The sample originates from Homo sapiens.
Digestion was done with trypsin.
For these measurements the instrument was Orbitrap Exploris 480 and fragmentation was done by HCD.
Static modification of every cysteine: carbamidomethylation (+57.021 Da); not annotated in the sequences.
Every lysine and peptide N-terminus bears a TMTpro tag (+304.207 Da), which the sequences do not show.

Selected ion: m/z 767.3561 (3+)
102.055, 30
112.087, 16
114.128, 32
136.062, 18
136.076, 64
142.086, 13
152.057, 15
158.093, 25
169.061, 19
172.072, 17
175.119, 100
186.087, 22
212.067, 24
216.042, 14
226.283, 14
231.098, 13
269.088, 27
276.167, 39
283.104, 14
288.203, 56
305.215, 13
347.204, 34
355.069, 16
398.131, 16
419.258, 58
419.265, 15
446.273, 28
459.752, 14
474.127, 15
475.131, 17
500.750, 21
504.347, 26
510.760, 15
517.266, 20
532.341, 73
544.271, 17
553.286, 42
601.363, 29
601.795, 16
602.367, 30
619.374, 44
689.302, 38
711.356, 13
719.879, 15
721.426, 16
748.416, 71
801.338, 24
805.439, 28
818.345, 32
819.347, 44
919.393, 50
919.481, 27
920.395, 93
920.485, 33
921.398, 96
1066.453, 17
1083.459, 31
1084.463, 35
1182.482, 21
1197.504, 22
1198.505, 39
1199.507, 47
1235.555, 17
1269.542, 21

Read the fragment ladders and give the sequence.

Converting the precursor at m/z 767.3561 (3+) to neutral mass gives 2299.046 Da.

Here is the y series, read from the C-terminus and starting from water plus a proton (19.018):
y1 175.119: +156.101 = R
y2 276.167: +101.048 = T
y3 347.204: +71.037 = A
y4 446.273: +99.069 = V
y5 689.302: +243.029 = Y(+79.97)
y6 818.345: +129.043 = E
y7 919.393: +101.048 = T
MH+ - last y ion: 1380.66 = an unresolved gap

b-ion ladder, read starting at the N-terminus, from a single proton (1.007):
b1 419.258: +418.251 = N with the terminal +304.21
b2 532.341: +113.083 = L/I
b3 619.374: +87.033 = S
b4 748.416: +129.042 = E
b5 805.439: +57.023 = G
b6 919.481: +114.042 = N

Between the cleavages of b 919.481 and y 919.393, by the precursor mass: 462.19 = an unresolved gap

Sequence with mass gaps: NLSEGN<462.19>TEY(ph)VATR. Read L as L or I.

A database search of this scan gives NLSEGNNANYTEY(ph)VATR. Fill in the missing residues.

462.19 Da is NANY, whose residues add up to 462.186.
Peptide mass: 2299.044 Da (calculated).

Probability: 99%
Ions assigned: 175.119 [y1], 532.341 [b2], 748.416 [b4], 136.076 [Y immonium], 419.258 [b1], 919.393 [y7], 619.374 [b3], 276.167 [y2], 689.302 [y5], 347.204 [y3], 818.345 [y6], 102.055 [E immonium], 601.363 [b3-18], 446.273 [y4], 805.439 [b5], 919.481 [b6], 504.347 [a2], 158.093 [y1-17], 112.087 [R-17 immonium], 474.127 [int. TEY(ph)], 216.042 [Y(ph) immonium], 305.215 [cleaved tag]